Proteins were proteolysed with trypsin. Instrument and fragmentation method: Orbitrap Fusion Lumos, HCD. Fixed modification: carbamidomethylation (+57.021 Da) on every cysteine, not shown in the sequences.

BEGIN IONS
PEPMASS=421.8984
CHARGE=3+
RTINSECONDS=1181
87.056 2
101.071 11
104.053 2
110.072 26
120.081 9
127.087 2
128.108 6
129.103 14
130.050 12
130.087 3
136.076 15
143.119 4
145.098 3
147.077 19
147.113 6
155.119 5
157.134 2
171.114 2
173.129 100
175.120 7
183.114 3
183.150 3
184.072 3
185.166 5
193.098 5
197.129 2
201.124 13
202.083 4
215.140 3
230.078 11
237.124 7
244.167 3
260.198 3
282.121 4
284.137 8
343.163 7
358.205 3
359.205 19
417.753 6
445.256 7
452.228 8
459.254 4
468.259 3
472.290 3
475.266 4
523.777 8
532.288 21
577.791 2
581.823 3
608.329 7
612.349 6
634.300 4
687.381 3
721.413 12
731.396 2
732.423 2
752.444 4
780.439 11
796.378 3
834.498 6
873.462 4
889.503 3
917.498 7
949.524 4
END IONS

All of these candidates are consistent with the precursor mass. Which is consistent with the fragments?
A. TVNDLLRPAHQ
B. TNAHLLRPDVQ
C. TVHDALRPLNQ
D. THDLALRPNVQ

Chosen: A (TVNDLLRPAHQ). Matched b and y fragment ions: 12 for A, 2 for B, 4 for C and 2 for D.

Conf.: 0.99
Ion assignments: [(173.129, "a2"), (110.072, "H immonium"), (532.288, "y9(2+)"), (147.077, "y1"), (201.124, "b2"), (130.050, "y1-17"), (721.413, "y6"), (101.071, "Q immonium"), (230.078, "internal ND"), (284.137, "y2"), (523.777, "y9-17(2+)"), (452.228, "y4"), (608.329, "y5"), (343.163, "internal NDL"), (834.498, "y7"), (417.753, "y7(2+)"), (475.266, "y8(2+)"), (949.524, "y8"), (202.083, "internal ND-28"), (581.823, "y10(2+)"), (183.114, "b2-18"), (87.056, "N immonium")]